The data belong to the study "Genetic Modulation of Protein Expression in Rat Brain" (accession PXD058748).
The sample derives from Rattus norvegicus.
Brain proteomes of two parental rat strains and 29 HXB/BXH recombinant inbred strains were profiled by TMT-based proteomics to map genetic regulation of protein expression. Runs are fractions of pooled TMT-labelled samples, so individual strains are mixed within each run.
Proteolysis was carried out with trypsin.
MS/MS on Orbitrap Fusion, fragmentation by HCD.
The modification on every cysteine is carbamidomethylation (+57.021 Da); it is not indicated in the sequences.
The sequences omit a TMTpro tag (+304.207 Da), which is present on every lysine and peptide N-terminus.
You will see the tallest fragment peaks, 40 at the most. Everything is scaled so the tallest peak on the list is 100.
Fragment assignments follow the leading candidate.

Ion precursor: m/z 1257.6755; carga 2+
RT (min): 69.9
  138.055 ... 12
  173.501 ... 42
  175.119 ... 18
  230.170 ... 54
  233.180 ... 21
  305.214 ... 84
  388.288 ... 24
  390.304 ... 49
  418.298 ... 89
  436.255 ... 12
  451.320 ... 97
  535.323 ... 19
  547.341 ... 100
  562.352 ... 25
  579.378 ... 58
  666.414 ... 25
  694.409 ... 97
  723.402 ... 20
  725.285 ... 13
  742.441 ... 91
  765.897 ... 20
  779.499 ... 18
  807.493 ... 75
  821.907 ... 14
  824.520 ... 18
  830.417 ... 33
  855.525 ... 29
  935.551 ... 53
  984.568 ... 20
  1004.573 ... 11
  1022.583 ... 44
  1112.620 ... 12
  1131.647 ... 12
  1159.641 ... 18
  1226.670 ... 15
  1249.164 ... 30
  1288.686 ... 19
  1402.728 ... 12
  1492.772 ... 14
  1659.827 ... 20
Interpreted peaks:
m/z 305.214: cleaved tag
m/z 390.304: a1
m/z 418.298: b1
m/z 451.320: y1
m/z 547.341: b2
m/z 562.352: y2-NH3
m/z 579.378: y2
m/z 666.414: a3
m/z 694.409: b3
m/z 742.441: y3
m/z 765.897: b10(2+)
m/z 779.499: a4
m/z 807.493: b4
m/z 821.907: b11-NH3(2+)
m/z 830.417: b11(2+)
m/z 855.525: y4
m/z 935.551: b5
m/z 984.568: y5
m/z 1004.573: b6-H2O
m/z 1022.583: b6
m/z 1112.620: y6
m/z 1131.647: a7
m/z 1159.641: b7
m/z 1226.670: y7
m/z 1249.164: parent-NH3(2+)
m/z 1288.686: b8
m/z 1402.728: b9
m/z 1492.772: y9
m/z 1659.827: b11
Sequences that fit: {"IEFLQSHENQEIYQK": 0.99}
Mods: only the fixed ones
Calculated mass: 2513.3411 Da
Precursor mass error: -1.9 ppm
Share of listed intensity explained: 82%
Backbone bonds with an ion: 14 of 14
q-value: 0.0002
Order not fixed by the main ion series: none